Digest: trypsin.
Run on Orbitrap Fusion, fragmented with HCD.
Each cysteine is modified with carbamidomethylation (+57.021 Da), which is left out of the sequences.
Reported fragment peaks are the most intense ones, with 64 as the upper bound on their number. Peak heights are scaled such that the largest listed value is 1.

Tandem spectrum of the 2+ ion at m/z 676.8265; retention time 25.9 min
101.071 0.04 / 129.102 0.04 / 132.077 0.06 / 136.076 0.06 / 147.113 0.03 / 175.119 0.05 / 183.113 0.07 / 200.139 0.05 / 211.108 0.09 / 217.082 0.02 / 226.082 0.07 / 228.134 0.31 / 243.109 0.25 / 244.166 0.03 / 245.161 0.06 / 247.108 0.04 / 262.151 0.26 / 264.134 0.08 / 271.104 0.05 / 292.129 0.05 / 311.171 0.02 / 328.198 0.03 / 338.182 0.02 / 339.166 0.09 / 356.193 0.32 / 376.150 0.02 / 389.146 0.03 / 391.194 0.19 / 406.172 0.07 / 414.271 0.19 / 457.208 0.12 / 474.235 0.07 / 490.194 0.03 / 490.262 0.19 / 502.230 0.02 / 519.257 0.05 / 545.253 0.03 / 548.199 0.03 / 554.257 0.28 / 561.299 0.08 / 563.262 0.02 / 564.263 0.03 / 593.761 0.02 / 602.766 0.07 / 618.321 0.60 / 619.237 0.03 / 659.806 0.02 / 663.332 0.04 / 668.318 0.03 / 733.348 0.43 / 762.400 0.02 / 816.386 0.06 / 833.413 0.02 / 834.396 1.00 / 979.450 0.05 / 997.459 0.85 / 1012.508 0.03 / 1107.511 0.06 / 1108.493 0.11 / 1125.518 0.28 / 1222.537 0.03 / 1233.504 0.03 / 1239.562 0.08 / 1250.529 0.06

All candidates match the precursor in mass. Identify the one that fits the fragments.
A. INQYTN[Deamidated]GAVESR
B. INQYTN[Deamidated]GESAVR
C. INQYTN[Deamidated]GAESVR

Option A.

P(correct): 99%
Labelled peaks: 175.119 (y1), 262.151 (y2), 391.194 (y3), 490.262 (y4), 561.299 (y5), 618.321 (y6), 733.348 (y7), 834.396 (y8), 997.459 (y9), 1125.518 (y10), 563.262 (y10++), 1239.562 (y11), 228.134 (b2), 356.193 (b3), 519.257 (b4), 816.386 (y8-H2O), 979.450 (y9-H2O), 1107.511 (y10-H2O), 1108.493 (y10-NH3), 554.257 (y10-H2O++), 1222.537 (y11-NH3), 211.108 (b2-NH3), 338.182 (b3-H2O), 339.166 (b3-NH3), 502.230 (b4-NH3), 200.139 (a2), 328.198 (a3), 668.318 (p-NH3++), 217.082 (internal-TN[Deamidated]), 243.109 (internal-NQ), 264.134 (internal-QY-CO), 292.129 (internal-QY), 406.172 (internal-NQY), 101.071 (Q immonium), 136.076 (Y immonium)